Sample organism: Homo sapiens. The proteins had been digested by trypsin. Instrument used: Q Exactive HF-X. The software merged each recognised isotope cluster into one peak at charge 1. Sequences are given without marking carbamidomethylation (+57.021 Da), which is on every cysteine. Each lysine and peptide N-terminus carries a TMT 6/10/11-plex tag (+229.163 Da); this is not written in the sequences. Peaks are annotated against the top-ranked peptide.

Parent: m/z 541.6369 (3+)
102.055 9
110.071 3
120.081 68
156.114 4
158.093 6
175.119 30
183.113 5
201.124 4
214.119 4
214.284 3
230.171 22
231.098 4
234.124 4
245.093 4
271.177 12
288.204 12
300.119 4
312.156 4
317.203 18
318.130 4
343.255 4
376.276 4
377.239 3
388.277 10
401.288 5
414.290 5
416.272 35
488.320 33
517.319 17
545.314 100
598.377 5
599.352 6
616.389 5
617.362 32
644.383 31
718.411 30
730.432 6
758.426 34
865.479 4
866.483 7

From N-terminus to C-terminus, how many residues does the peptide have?
12 residues long.

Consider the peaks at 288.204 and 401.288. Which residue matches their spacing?
The two peaks differ by 113.084; this matches leucine or isoleucine (L/I), residue mass 113.084.

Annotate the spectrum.
immonium E 102.055
immonium F 120.081
y1-17 158.093
y1 175.119
int. SL-18 183.113
int. SL 201.124
int. VN 214.119
tag ion 230.171
int. TE 231.098
y2-17 271.177
y2 288.204
int. TES-18 300.119
b1 317.203
int. TES 318.130
a2 388.277
y3 401.288
b2 416.272
y4 488.320
a3 517.319
b3 545.314
y5-18 599.352
a4 616.389
y5 617.362
b4 644.383
y6 718.411
a5 730.432
b5 758.426
y7 865.479

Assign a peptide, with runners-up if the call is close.
SVEVNFTESLLR - confident, 99%

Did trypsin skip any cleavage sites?
It has none.

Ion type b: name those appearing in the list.
b1, b2, b3, b4 and b5.

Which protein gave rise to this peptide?
Programmed cell death protein 10 (PDCD10, Q9BUL8), residues 71 to 82.

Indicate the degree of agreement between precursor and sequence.
The error is +0.6 ppm, given a calculated m/z of 541.6366.